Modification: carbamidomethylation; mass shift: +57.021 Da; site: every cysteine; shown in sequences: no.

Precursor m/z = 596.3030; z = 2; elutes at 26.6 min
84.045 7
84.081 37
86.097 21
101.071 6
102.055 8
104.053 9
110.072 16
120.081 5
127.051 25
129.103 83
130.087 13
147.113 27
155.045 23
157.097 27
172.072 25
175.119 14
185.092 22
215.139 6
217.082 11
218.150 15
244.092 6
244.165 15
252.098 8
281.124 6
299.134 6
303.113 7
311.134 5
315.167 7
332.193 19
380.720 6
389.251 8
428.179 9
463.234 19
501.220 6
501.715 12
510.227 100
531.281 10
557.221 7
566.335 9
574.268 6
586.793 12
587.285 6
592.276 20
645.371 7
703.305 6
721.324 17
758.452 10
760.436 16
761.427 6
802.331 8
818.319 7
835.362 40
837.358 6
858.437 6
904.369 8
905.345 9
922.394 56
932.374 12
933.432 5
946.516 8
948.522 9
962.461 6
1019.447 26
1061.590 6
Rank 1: MNGMLLNDRK (good)
Modifications: none
Chemical formula: C48H86N16O15S2
Error: +1.2 ppm
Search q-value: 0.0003
Order not fixed by the main ion series: M1-N2, L6-R9
Fragment ions: 84.081 immonium K-NH3; 86.097 immonium L/I; 104.053 immonium M; 129.103 y1-H2O; 130.087 y1-NH3; 147.113 y1; 303.113 b3; 645.371 y5; 758.452 y6; 946.516 y8

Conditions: Organism of origin: Mus musculus. Protease used: trypsin. The spectra come from Q Exactive HF, and fragmentation was by HCD.